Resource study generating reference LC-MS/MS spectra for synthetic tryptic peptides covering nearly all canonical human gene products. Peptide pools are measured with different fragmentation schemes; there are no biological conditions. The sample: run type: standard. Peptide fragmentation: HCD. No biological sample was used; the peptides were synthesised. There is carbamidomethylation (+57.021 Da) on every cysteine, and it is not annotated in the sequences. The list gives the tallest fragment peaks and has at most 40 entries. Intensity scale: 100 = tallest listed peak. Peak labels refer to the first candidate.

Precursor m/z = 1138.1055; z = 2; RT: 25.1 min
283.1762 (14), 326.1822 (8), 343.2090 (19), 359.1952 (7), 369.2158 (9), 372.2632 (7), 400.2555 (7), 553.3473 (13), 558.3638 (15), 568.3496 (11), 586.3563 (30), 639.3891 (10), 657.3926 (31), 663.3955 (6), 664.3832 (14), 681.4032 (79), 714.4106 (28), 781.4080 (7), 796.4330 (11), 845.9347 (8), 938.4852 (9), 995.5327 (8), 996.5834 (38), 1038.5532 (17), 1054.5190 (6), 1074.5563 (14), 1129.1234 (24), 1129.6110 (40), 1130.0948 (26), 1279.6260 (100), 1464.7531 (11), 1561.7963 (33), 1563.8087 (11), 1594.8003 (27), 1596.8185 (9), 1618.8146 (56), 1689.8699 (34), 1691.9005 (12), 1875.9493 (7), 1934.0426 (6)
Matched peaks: 343.2090 -> y3 +PAR, 553.3473 -> y5 +PL, 681.4032 -> y6 +Q, 796.4330 -> y7 +D, 1054.5190 -> y9 +EE, 1279.6260 -> y11 +PQ, 1464.7531 -> y13 +GK, 1561.7963 -> y14 +P, 781.4080 -> y14++, 1618.8146 -> y15 +G, 1689.8699 -> y16 +A, 1875.9493 -> y18 +SV, 938.4852 -> y18++, 1038.5532 -> y20++ +SL, 400.2555 -> b4, 586.3563 -> b6 +SV, 657.3926 -> b7 +A, 714.4106 -> b8 +G, 996.5834 -> b11 +PGK, 1594.8003 -> b16, 326.1822 -> y3-NH3, 664.3832 -> y6-NH3, 568.3496 -> b6-H2O, 639.3891 -> b7-H2O, 372.2632 -> a4, 558.3638 -> a6, 283.1762 -> internal PGK, 359.1952 -> internal ASLS
Match: KASLSVAGPGKPQEEDQPLPAR (almost certain)
Calculated monoisotopic mass: 2274.1968 Da
Precursor error: -0.2 ppm
Intensity explained: 79%
Observed mass: 2274.196 Da
Residues the ladder does not order: K1-A2, S3-L4, S5-V6, G10-K11, P12-Q13, P18-L19, P20-R22